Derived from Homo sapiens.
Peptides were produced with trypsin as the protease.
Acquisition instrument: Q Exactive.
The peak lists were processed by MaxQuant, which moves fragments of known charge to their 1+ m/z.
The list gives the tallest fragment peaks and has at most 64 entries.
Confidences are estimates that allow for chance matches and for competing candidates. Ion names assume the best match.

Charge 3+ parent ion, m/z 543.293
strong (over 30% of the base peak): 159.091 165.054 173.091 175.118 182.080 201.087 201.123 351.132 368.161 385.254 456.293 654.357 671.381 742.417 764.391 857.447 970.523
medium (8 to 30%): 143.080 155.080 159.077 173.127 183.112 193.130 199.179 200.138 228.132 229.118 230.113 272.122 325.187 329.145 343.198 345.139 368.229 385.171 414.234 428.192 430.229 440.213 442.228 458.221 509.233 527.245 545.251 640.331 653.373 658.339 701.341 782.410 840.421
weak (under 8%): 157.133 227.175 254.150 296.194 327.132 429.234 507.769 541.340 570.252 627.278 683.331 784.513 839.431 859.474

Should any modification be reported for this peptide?
None.

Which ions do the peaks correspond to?
175.118 (y1 +R), 385.254 (y3 +PL), 193.130 (y3++), 456.293 (y4 +A), 671.381 (y6 +QS), 742.417 (y7 +A), 857.447 (y8 +D), 429.234 (y8++), 970.523 (y9 +L), 143.080 (b2 +AA), 230.113 (b3 +S), 345.139 (b4 +D), 458.221 (b5 +I), 545.251 (b6 +S), 658.339 (b7 +L), 368.229 (y3-NH3), 653.373 (y6-H2O), 654.357 (y6-NH3), 839.431 (y8-H2O), 840.421 (y8-NH3), 327.132 (b4-H2O), 440.213 (b5-H2O), 527.245 (b6-H2O), 640.331 (b7-H2O), 430.229 (a5), 159.077 (AS internal), 173.127 (IS-CO internal), 183.112 (IS-H2O internal), 199.179 (LL-CO internal), 201.123 (IS internal), 227.175 (LL internal), 229.118 (DI internal)

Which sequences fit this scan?
AASDISLLDAQSAPLR (confidence 99%)

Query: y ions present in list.
y1, y3, y4, y6, y7, y8 and y9.